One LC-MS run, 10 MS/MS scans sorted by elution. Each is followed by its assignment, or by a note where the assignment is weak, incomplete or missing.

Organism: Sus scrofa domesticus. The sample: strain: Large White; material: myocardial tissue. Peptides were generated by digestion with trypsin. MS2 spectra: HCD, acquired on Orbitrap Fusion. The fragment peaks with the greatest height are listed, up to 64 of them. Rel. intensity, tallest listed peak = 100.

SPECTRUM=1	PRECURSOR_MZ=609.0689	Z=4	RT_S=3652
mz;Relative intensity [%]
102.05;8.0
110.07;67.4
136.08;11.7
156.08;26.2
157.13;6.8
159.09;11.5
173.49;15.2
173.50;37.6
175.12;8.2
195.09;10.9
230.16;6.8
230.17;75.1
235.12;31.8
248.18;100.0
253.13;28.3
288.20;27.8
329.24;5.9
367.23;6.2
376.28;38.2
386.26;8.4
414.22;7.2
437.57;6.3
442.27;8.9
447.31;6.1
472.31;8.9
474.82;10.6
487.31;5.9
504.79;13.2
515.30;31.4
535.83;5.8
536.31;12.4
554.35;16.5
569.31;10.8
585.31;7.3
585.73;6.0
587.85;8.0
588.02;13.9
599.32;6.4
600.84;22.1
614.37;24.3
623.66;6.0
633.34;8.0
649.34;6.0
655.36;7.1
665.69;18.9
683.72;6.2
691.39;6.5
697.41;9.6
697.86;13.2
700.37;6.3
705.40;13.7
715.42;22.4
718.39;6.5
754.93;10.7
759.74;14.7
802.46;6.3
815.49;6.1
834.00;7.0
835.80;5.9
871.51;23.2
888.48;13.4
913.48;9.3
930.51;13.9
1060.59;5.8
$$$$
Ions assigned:
- 102.05: imm E
- 110.07: imm H
- 156.08: y1
- 159.09: imm W
- 230.17: intact tag
- 235.12: y2-18
- 253.13: y2
- 386.26: b2
- 472.31: internal GGK(+229.16)
- 487.31: a3
- 504.79: b8(2+)
- 515.30: b3
- 569.31: b9(2+)
- 614.37: b4
- 633.34: b10(2+)
- 665.69: b15(3+)
- 697.41: b5-18
- 697.86: b11(2+)
- 715.42: b5
- 871.51: b7
Leading candidate: (+229.16)-GVEVTVGHEQEEGGK(+229.16)WPH
Estimated confidence: 99%

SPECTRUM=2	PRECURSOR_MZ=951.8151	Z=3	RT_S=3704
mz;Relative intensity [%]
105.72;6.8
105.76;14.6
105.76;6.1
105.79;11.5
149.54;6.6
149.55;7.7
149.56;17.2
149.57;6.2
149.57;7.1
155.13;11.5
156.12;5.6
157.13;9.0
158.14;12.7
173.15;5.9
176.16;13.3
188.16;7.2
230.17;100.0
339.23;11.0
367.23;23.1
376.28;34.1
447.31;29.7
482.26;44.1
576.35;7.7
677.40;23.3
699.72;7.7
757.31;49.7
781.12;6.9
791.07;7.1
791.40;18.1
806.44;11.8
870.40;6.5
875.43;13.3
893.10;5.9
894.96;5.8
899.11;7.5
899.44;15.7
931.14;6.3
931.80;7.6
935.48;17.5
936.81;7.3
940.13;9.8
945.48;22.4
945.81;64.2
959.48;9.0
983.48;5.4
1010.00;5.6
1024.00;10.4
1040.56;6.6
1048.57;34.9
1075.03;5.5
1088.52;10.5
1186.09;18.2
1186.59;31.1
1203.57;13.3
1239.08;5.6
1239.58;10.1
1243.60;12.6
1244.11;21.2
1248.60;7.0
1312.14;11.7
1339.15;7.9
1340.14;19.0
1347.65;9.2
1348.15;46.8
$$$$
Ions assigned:
- 230.17: intact tag
- 376.28: y1
- 447.31: y2
- 576.35: y3
- 806.44: y5
- 894.96: b11(2+)
- 935.48: y6
- 945.48: p-18(3+)
- 945.81: p-17(3+)
- 959.48: b12(2+)
- 1010.00: y15(2+)
- 1024.00: b13(2+)
- 1203.57: b16(2+)
- 1239.08: b17(2+)
- 1239.58: b17(2+) iso1
Leading candidate: (+229.16)-K(+229.16)SC(+57.02)FFFSTDIPEETEEAK(+229.16) as its M+1 isotope
Estimated confidence: 30%

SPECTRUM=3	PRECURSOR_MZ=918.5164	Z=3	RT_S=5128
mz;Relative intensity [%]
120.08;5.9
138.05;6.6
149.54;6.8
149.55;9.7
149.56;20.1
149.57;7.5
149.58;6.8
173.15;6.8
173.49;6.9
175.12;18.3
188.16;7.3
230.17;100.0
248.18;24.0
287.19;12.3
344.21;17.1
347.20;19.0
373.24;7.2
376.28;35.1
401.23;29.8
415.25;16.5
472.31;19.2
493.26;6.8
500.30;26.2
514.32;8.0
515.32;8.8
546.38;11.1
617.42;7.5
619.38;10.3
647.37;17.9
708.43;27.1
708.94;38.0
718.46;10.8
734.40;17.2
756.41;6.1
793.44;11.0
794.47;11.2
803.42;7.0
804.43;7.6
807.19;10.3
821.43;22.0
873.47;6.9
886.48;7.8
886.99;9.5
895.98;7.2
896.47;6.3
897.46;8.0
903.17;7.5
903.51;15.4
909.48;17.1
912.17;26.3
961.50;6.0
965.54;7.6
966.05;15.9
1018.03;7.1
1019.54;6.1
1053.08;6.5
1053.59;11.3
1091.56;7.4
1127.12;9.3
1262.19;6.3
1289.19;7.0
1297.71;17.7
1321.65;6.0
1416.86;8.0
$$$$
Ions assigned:
- 120.08: imm F
- 230.17: intact tag
- 287.19: b1
- 373.24: a2
- 376.28: y1
- 401.23: b2
- 415.25: y6-18(2+)
- 472.31: a3
- 500.30: b3
- 546.38: y3
- 617.42: y4
- 619.38: a4
- 647.37: b4
- 708.43: y9(2+)
- 708.94: y9(2+) iso1
- 718.46: y5
- 734.40: b5
- 793.44: a6
- 803.42: b6-18
- 804.43: b6-18 iso1
- 821.43: b6
- 965.54: y15(2+)
- 966.05: y15(2+) iso1
- 1019.54: b8
Leading candidate: (+229.16)-GNVFSSPTASGTPNK(+229.16)ETAGLK(+229.16) as its M+3 isotope
Estimated confidence: 98%

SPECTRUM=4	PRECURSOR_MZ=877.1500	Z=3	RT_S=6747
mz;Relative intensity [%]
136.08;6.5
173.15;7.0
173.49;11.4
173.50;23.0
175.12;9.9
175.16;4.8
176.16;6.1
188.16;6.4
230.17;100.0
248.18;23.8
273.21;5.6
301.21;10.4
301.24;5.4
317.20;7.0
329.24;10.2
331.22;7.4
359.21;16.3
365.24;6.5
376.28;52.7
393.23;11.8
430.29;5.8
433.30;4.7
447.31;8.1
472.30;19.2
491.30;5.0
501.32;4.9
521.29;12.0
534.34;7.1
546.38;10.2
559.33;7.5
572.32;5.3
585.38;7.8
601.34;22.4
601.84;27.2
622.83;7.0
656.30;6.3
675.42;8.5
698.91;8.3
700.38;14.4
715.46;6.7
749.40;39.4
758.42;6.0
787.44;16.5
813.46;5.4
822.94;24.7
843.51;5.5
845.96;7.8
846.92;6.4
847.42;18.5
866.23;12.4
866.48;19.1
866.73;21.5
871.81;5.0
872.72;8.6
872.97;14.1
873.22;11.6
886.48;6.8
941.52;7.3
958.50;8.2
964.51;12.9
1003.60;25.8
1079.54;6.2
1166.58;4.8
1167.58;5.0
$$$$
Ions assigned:
- 230.17: intact tag
- 331.22: b1
- 376.28: y1
- 430.29: b2
- 433.30: y2
- 501.32: b3
- 622.83: y9(2+)
- 715.46: b5
- 843.51: b6
- 886.48: y5
Leading candidate: (+229.16)-TVATLQGEGLSVTGTVC(+57.02)H(+57.02)VGK(+229.16)
Estimated confidence: 40%

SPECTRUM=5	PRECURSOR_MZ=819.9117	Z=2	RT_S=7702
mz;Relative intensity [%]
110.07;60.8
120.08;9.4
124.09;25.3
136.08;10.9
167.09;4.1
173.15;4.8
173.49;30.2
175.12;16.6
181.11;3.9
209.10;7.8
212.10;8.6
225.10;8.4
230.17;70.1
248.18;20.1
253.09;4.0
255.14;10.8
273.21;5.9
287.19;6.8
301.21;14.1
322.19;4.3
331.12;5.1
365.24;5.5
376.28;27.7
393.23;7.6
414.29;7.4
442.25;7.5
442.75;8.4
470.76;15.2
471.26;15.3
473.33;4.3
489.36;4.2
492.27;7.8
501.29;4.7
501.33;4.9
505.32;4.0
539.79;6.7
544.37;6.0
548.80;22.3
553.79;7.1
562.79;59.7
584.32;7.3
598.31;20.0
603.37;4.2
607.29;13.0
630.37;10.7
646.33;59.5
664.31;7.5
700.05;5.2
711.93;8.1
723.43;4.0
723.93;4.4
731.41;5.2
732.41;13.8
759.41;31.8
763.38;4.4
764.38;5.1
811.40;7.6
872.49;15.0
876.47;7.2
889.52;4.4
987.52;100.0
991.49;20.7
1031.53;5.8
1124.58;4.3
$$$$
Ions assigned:
- 120.08: imm F
- 136.08: imm Y
- 175.12: y1
- 230.17: intact tag
- 255.14: y2-17
- 492.27: b2
- 607.29: b3
- 646.33: y5
- 664.31: b4
- 763.38: b5
- 764.38: b5 iso1
- 876.47: b6
- 991.49: b7
Leading candidate: (+229.16)-FDDGVLDPNYPR as its M+2 isotope
Estimated confidence: 99%

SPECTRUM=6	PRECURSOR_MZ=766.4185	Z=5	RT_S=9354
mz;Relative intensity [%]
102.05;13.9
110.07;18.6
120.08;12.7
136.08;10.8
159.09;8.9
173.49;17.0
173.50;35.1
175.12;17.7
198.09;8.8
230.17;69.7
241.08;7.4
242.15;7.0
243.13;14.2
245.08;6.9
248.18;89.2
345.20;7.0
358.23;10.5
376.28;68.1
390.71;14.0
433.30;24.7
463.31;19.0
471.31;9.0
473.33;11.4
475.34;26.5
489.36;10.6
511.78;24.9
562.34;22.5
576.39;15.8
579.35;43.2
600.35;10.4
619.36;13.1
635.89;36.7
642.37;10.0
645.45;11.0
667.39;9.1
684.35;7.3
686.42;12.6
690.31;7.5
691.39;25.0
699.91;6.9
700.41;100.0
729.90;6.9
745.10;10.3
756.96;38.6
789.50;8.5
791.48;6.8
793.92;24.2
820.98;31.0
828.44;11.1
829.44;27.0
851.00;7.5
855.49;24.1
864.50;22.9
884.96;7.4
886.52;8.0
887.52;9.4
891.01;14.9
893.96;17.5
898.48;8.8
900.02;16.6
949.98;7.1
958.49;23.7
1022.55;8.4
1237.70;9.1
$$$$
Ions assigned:
- 102.05: imm E
- 230.17: intact tag
- 358.23: b1
- 376.28: y1
- 475.34: y2
- 855.49: b8
- 884.96: b18(2+)
Leading candidate: (+229.16)-QAAAAAAARGSSPETGAAAM(+15.99)AESIIIRVQSPDGVK(+229.16) as its M+1 isotope
Estimated confidence: 50%
Also possible: (+229.16)-QAAAAAAARGSSPETGAAAMAESIIIRVQSP(+15.99)DGVK(+229.16) as its M+1 isotope (prob. 5%)
Too few site-determining ions to place the modification firmly.

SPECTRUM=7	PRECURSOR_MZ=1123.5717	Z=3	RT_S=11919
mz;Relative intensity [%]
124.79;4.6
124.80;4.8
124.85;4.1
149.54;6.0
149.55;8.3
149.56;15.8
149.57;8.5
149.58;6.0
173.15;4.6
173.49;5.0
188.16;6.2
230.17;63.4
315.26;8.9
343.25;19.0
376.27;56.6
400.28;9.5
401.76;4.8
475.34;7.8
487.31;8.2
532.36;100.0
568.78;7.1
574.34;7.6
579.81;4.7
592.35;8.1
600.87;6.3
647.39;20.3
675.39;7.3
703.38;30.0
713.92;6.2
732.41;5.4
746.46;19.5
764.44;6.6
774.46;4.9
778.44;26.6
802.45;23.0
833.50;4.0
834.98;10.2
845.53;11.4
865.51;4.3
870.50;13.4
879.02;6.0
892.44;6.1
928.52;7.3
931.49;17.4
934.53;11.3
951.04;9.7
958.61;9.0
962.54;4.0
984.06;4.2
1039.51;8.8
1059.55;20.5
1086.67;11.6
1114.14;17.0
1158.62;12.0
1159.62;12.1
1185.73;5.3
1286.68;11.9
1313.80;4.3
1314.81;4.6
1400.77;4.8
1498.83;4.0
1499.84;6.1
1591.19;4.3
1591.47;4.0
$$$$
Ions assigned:
- 230.17: intact tag
- 376.27: y1
- 487.31: y2-18
- 574.34: y3-18
- 592.35: y3
- 732.41: b5
- 833.50: y5
- 892.44: b6
- 962.54: y6
- 1039.51: b7
- 1059.55: y7-17
- 1159.62: y8-18
Leading candidate: (+229.16)-SSLSQC(+57.02)FPLLITDEQQNTNEQISEK(+229.16) as its M+1 isotope
Estimated confidence: 75%
Also possible: (+229.16)-SSLSQC(+57.02)FPLLITDEQQN(+0.98)TNEQISEK(+229.16) (prob. 10%)
The extra dalton could be deamidation or an isotope peak.

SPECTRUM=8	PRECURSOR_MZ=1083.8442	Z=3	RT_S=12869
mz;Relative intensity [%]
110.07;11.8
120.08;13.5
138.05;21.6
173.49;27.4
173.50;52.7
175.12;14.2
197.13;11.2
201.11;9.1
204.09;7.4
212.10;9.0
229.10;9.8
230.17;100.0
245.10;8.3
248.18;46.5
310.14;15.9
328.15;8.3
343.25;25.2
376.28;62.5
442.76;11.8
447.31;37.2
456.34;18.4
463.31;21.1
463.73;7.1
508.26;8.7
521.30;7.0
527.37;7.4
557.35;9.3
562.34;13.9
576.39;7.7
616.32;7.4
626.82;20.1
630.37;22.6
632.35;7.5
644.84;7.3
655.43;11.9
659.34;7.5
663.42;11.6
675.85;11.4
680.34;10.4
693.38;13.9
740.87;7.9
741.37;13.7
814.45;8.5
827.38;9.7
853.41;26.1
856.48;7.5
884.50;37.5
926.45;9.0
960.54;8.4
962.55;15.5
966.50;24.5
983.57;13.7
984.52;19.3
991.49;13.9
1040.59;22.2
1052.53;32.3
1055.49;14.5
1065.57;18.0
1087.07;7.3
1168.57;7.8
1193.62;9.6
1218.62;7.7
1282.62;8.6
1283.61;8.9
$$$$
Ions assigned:
- 230.17: intact tag
- 376.28: y1
- 447.31: y2
- 508.26: b2
- 562.34: y3
- 680.34: b4
- 693.38: y4
- 827.38: b5
- 853.41: y5
- 926.45: b6
- 966.50: y6
- 991.49: b7-64
- 1055.49: b7
- 1065.57: y7
- 1168.57: b8
- 1193.62: y9
- 1218.62: b9-64
- 1282.62: b9
Leading candidate: (+229.16)-YDATM(+15.99)VEINPMVEDSDGAVLC(+57.02)MDAK(+229.16) as its M+1 isotope
Estimated confidence: 95%

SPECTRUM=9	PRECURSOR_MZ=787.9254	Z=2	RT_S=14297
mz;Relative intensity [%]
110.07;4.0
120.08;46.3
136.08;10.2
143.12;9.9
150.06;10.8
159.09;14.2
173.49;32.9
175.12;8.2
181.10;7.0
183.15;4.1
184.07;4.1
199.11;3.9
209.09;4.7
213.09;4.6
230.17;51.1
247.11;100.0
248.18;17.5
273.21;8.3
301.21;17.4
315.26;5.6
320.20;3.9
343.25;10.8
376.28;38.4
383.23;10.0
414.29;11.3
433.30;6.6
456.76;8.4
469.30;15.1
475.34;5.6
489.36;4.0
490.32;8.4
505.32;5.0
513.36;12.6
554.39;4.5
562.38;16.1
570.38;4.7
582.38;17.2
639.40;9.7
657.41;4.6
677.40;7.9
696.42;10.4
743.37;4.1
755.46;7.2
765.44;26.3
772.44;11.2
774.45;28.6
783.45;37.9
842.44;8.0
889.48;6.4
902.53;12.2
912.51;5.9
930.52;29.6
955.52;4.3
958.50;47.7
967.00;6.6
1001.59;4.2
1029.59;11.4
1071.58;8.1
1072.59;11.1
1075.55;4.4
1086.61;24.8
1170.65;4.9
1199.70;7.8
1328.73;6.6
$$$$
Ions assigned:
- 120.08: imm F
- 150.06: y1
- 230.17: intact tag
- 247.11: y2
- 273.21: a1
- 301.21: b1
- 469.30: b3
- 554.39: a4
- 582.38: b4
- 639.40: b5
- 696.42: b6
- 755.46: a7
- 765.44: b7-18
- 783.45: b7
- 902.53: a8
- 912.51: b8-18
- 930.52: b8
- 1001.59: a9
- 1029.59: b9
- 1086.61: b10
- 1199.70: b11
- 1328.73: b12
Leading candidate: (+229.16)-APALGGSFVGLEPM
Estimated confidence: 99%

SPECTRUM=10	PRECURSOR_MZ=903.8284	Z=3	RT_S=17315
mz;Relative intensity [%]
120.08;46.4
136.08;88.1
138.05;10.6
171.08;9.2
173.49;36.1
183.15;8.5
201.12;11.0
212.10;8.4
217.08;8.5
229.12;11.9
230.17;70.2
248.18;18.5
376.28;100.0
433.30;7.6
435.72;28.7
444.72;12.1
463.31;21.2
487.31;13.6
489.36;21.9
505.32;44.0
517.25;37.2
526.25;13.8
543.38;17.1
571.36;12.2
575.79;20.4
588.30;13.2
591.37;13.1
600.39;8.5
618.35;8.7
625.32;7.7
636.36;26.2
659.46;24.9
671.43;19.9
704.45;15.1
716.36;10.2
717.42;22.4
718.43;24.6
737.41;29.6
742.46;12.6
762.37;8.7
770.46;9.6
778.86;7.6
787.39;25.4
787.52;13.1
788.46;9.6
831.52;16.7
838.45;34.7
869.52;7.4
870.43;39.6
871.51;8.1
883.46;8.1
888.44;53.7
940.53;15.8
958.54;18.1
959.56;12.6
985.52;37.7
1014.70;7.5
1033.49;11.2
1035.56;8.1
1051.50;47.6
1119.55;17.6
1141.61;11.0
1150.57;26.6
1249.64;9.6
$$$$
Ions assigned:
- 120.08: imm F
- 230.17: intact tag
- 376.28: y1
- 463.31: y2
- 487.31: b3
- 591.37: y3
- 600.39: b4
- 671.43: b5
- 704.45: y4
- 742.46: b6
- 871.51: b7
- 940.53: b8-18
- 958.54: b8
- 1035.56: y7
Leading candidate: (+229.16)-SGILAAESIFNQLTSEN(+0.98)LQSK(+229.16)
Estimated confidence: 80%
Also possible: (+229.16)-SGILAAESIFN(+0.98)QLTSENLQSK(+229.16) (prob. 10%)
Too few site-determining ions to place the modification firmly.